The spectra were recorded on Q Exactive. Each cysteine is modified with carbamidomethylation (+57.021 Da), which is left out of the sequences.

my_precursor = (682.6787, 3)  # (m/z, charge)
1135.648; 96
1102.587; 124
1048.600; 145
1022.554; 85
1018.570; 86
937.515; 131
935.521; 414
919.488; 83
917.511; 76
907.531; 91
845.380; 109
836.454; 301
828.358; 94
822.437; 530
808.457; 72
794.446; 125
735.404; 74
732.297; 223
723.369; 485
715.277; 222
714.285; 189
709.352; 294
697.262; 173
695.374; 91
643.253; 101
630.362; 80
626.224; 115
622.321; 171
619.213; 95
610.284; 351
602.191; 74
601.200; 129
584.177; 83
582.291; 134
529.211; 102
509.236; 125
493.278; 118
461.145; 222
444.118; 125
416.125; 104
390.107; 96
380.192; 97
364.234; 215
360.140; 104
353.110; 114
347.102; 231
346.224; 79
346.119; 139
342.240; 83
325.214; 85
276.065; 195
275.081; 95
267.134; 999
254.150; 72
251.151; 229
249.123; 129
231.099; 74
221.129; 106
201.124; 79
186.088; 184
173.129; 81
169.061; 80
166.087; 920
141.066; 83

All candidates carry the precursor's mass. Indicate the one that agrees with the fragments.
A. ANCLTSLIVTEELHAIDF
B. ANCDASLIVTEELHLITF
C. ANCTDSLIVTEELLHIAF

The peptide is ANCDASLIVTEELHLITF (B).

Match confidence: very strong, 99%
Annotated peaks:
166.087: y1
267.134: y2
630.362: y5
1102.587: y9
186.088: b2
346.119: b3
461.145: b4
619.213: b6
732.297: b7
845.380: b8
249.123: y2-H2O
169.061: b2-NH3
444.118: b4-NH3
601.200: b6-H2O
602.191: b6-NH3
714.285: b7-H2O
715.277: b7-NH3
828.358: b8-NH3
347.102: int(CDA)
360.140: int(TEE)
364.234: int(LHL)
380.192: int(ELH)
390.107: int(NCD)
493.278: int(ELHL)
509.236: int(EELH)